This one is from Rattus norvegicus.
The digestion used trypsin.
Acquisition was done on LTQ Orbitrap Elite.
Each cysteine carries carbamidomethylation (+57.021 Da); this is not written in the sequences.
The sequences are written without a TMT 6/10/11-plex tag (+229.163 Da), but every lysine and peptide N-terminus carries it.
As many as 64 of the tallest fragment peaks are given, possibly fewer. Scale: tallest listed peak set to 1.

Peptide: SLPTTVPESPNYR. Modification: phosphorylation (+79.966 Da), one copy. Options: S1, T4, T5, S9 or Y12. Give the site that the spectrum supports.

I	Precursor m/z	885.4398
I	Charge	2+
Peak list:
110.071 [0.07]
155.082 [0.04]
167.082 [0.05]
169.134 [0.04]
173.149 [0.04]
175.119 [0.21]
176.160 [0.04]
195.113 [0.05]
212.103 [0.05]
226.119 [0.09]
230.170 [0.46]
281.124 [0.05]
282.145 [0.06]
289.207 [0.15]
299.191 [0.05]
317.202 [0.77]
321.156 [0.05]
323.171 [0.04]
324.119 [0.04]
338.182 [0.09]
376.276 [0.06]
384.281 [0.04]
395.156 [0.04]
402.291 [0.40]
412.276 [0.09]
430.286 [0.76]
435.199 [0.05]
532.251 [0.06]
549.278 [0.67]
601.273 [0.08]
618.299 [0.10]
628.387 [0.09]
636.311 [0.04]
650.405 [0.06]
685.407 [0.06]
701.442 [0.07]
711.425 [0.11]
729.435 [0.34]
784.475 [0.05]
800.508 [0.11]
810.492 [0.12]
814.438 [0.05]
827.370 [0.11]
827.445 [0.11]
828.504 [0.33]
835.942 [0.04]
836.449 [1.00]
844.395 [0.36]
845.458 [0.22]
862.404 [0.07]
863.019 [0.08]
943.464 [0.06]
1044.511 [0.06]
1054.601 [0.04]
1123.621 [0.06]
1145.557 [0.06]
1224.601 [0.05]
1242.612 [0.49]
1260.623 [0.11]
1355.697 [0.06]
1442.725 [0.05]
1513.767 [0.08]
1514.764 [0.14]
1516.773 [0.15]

Ion evidence (y2 at 338.182 and y4 at 549.278) fits S9, not Y12. b5 at 729.435, b6 at 828.504 and b8 at 1054.601 can be explained by S9 but not by T5. On the basis of b4 at 628.387, b5 at 729.435 and b6 at 828.504, the site that fits is S9, not T4. With the modification at S9, the peptide reads SLPTTVPES(+79.97)PNYR.

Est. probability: 99%
Assignments: 175.12 [y1]; 338.18 [y2]; 549.28 [y4]; 317.20 [b1]; 430.29 [b2]; 628.39 [b4]; 729.44 [b5]; 828.50 [b6]; 1054.60 [b8]; 321.16 [y2-NH3]; 435.20 [y3-NH3]; 532.25 [y4-NH3]; 618.30 [y5-H3PO4]; 844.40 [y7-H3PO4]; 943.46 [y8-H3PO4]; 1044.51 [y9-H3PO4]; 1145.56 [y10-H3PO4]; 1242.61 [y11-H3PO4]; 1355.70 [y12-H3PO4]; 412.28 [b2-H2O]; 711.43 [b5-H2O]; 810.49 [b6-H2O]; 1123.62 [b9-H3PO4]; 289.21 [a1]; 402.29 [a2]; 701.44 [a5]; 800.51 [a6]; 836.45 [p-H3PO4²⁺]; 212.10 [int(PN)]; 230.17 [whole tag]